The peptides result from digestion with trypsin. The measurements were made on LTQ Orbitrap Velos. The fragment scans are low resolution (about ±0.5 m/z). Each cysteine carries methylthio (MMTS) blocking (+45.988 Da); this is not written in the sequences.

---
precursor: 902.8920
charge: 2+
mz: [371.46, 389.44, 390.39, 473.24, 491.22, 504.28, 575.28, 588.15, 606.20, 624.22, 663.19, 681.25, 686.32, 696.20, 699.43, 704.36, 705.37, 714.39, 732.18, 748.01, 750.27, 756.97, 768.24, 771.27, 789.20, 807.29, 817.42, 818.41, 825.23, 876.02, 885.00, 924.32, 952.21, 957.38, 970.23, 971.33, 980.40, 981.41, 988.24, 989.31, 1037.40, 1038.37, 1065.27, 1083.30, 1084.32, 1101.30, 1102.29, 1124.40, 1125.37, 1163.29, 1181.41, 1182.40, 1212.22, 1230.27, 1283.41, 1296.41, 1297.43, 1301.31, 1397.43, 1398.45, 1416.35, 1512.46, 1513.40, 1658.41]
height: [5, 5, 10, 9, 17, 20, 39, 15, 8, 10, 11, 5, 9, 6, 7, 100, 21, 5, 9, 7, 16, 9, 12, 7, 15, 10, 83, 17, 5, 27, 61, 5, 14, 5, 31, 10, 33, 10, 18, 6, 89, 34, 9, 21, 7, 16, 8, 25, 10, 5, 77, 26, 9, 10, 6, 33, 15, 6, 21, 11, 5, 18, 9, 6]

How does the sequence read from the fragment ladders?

Given a precursor m/z of 902.8920 and a charge of 2+, the neutral mass equals 1803.769 Da.

y ladder as read from the C-terminus, with water plus a proton (19.018) as the base:
y? 504.28: +485.26 = residues left unassigned
y? 575.28: +71.00 = A
y? 704.36: +129.08 = E
y? 817.42: +113.06 = L/I
y? 980.40: +162.98 = Y
y? 1037.40: +57.00 = G
y? 1124.40: +87.00 = S
y? 1181.41: +57.01 = G
y? 1296.41: +115.00 = D
y? 1397.43: +101.02 = T
y? 1512.46: +115.03 = D
Last y ion to MH+: 292.32 = a gap (could be E + Y, in either order)

b series (read from the N-terminus; start 1.007, a proton):
b? 624.22: +623.21 = residues left unassigned
b? 681.25: +57.03 = G
b? 768.24: +86.99 = S
b? 825.23: +56.99 = G
b? 988.24: +163.01 = Y
b? 1101.30: +113.06 = L/I
b? 1230.27: +128.97 = E
b? 1301.31: +71.04 = A
b? 1416.35: +115.04 = D
MH+ - H2O - last b ion: 370.42 = residues left unassigned

Putting the steps together: <292.32>DTDGSGYLEAD<370.42>. This is not a full sequence. L stands for leucine or isoleucine, which have the same mass.

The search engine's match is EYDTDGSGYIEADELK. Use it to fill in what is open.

292.32 Da is EY, whose residues add up to 292.106.
370.42 Da is ELK, whose residues add up to 370.222.
The peptide's calculated mass is 1803.769 Da.

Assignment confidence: confident, 99%
Interpreted peaks:
b4-H2O or y8 2+ 491.22
y4 504.28
y5 575.28
b5-H2O 606.20
b5 624.22
b6-H2O 663.19
b6 681.25
y6-H2O 686.32
y13 2+ 699.43
y6 704.36
y6 13C 705.37
b7-H2O 750.27
y14 2+ 756.97
b7 768.24
b8-H2O 807.29
y7 817.42
y7 13C 818.41
b8 825.23
b9-H2O 970.23
b9-H2O 13C 971.33
y8 980.40
y8 13C 981.41
b9 988.24
b9 13C 989.31
y9 1037.40
y9 13C 1038.37
b10-H2O 1083.30
b10-H2O 13C 1084.32
b10 1101.30
b10 13C 1102.29
y10 1124.40
y10 13C 1125.37
y11-H2O 1163.29
y11 1181.41
y11 13C 1182.40
b11-H2O 1212.22
b11 1230.27
b12-H2O 1283.41
y12 1296.41
y12 13C 1297.43
b12 1301.31
y13 1397.43
b13 1416.35
y14 1512.46
y14 13C 1513.40